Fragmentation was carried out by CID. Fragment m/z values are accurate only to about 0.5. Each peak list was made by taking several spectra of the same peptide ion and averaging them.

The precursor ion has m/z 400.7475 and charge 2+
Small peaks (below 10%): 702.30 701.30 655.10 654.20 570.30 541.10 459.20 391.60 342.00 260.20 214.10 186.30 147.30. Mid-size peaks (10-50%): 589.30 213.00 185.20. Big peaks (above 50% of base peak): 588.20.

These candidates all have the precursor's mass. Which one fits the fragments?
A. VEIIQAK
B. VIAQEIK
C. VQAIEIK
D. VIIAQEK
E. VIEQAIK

VIEQAIK (E).

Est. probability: 99%
Peak identities:
y4: 459.20
y5: 588.20
y6: 701.30
b2: 213.00
b5: 541.10
b6: 654.20
a2: 185.20
y5 isotope: 589.30
b6 isotope: 655.10
y6 isotope: 702.30